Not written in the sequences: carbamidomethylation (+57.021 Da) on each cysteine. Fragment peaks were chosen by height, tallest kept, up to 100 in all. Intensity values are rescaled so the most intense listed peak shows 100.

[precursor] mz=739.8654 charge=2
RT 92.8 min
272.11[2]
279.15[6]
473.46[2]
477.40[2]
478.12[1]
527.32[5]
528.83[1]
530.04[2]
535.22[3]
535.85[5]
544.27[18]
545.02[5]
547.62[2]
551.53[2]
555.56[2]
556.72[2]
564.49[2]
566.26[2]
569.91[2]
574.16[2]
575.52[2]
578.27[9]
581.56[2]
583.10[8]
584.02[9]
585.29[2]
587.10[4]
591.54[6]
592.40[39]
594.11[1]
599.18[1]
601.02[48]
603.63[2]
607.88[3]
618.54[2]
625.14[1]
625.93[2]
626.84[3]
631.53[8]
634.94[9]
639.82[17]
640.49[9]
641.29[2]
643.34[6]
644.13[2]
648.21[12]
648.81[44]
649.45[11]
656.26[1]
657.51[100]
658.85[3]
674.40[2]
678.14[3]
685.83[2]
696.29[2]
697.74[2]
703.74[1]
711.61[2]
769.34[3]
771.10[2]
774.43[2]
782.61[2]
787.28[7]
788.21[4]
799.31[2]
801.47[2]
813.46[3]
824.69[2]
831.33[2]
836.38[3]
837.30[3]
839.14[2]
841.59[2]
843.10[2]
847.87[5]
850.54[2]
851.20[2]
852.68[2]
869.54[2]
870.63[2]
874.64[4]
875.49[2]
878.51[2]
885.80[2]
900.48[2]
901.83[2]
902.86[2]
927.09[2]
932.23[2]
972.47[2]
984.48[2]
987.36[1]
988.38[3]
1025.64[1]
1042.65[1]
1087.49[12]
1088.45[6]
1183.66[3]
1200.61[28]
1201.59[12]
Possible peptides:
* DRSNQGESNVLIF (99%)
Modified residues: none
Intensity explained: 44%
Cleavages seen: 7 of 12
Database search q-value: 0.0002
Protein: Probable heat shock protein ssa2 (ssa2, O59855)
Residues: 184-196
Measured neutral mass: 1477.716 Da
Stretches of unproven order: D1-R2, S3-Q5, G6-E7, S8-N9
Peak assignments:
b2: 272.11
y2: 279.15
b10²⁺: 544.27
b5-H2O: 583.10
b11²⁺: 601.02
b12²⁺: 657.51
y6-H2O: 674.40
b7-H2O: 769.34
b7: 787.28
b7 13C: 788.21
y8: 878.51
b9: 988.38
b10: 1087.49
b10 13C: 1088.45
b11: 1200.61
b11 13C: 1201.59

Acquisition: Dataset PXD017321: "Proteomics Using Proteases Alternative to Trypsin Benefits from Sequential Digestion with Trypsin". The sample was taken from Schizosaccharomyces pombe OY26. Experimental condition: strain: oy26; material: whole cell lysate; extract: in-gel digest with AspN. The peptides come from proteins digested with Asp-N. Note that the data were acquired on LTQ Orbitrap Elite with CID fragmentation. Fragment masses are of low resolution, good to about 0.5 m/z.